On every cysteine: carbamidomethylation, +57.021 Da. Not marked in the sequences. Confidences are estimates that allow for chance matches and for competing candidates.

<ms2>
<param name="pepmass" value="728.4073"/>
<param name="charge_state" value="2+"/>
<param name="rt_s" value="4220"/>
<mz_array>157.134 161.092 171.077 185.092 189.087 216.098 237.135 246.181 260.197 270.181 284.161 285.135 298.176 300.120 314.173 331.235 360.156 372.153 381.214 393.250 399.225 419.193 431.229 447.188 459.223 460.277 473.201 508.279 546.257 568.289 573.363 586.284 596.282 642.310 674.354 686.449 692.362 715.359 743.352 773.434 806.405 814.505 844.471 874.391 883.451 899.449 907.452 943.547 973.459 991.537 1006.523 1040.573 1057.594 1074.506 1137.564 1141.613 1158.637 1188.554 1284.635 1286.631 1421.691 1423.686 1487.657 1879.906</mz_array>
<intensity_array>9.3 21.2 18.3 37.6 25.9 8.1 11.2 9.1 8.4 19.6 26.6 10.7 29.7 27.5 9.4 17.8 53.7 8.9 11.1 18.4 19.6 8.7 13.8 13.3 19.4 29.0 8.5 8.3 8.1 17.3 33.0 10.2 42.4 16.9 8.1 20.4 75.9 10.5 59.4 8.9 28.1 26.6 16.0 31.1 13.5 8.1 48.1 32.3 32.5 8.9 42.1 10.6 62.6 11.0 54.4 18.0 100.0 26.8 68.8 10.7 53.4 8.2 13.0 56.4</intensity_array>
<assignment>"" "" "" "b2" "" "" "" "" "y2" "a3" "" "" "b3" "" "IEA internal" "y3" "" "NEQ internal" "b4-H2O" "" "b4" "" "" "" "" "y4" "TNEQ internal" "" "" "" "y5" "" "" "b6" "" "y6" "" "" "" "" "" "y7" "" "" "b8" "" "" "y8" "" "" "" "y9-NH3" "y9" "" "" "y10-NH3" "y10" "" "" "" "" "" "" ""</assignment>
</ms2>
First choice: [+42.0106]-AALTNEQIIEAIK [0.99]
Formula: C64H110N16O22; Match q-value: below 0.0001; Measured neutral mass: 1454.800 Da
Likely co-fragmented peptide: TSLPFDVHFMVTNPSDFVK (3+, m/z 727.70): b2 at 189.087 | y2 at 246.181 | y3 at 393.250 | y4 at 508.279 | y6 at 692.362 | y7 at 806.405 | y8 at 907.452 | y9 at 1006.523 | y10 at 1137.564 | y11 at 1284.635 | y12 at 1421.691 | y16 at 1879.906

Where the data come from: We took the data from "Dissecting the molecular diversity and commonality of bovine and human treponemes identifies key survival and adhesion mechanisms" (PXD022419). Sample details: organism: Treponema phagedenis; material: cell pellet. The protease used was trypsin. Note that the instrument was Q Exactive.